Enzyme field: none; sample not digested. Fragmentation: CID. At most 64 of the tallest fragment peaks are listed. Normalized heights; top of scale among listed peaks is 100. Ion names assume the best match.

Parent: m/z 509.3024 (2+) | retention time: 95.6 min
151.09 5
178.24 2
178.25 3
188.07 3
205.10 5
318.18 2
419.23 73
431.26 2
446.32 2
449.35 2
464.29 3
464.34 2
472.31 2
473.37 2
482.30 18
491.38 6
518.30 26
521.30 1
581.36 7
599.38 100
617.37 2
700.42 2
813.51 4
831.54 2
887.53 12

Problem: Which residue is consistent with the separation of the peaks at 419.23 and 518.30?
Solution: Gap: 99.07 | Match: valine (V) | Residue mass: 99.07

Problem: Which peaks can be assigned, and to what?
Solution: y1 (205.10) | y2 (318.18) | y3 (419.23) | b5-H2O (482.30) | y4 (518.30) | b6-H2O (581.36) | b6 (599.38) | y5 (617.37) | b7 (700.42) | b8 (813.51)

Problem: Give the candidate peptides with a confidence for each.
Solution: LTSVVVTLW
Reliability: very high, 99%

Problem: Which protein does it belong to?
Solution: Cyclin-dependent kinase 6 (CDK6, Q00534), residues 176 to 184.

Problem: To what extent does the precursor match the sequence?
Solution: Calculated m/z: 509.3026; error: -0.4 ppm.

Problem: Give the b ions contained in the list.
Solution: b6, b7 and b8.

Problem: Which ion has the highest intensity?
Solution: m/z 599.38 = b6; the first 6 residues (LTSVVV), charge 1+.